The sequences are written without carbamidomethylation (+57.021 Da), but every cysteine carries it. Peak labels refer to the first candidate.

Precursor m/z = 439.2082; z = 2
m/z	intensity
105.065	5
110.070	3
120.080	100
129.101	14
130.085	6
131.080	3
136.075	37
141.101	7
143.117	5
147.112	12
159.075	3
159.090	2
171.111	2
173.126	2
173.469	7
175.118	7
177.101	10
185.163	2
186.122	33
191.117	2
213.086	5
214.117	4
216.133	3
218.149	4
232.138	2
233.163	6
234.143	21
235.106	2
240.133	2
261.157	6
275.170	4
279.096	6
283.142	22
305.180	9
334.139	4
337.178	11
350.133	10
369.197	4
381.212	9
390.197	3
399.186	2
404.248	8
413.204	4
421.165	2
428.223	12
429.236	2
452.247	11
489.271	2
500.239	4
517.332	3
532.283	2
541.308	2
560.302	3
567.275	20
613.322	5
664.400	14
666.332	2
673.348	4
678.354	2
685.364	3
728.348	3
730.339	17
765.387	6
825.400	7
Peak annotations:
- y1, 147.112
- y2, 234.143
- y3, 381.212
- y4, 452.247
- y5, 567.275
- y6, 730.339
- y1-H2O, 129.101
- y1-NH3, 130.085
- y2-H2O, 216.133
- a2, 283.142
- int(FS), 235.106
- int(YD), 279.096
- int(DAF), 334.139
- int(YDA), 350.133
- immonium F, 120.080
- immonium Y, 136.075
Suggested sequence: FYDAFSK
Confidence: 99%
Molecular formula: C43H56N8O12
Precursor mass error: +0.1 ppm
Cleavages seen: 6 of 6
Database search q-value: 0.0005
Organism: Labeo rohita
Neutral mass: 876.402 Da
Stretches of unproven order: none

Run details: Organism: Labeo rohita. The sample: material: intestine tissue; treatment: vehicle (PBS injection); time: 48 hours post infection. Enzyme used for proteolysis: trypsin. Note that the data were acquired on Orbitrap Fusion with HCD fragmentation.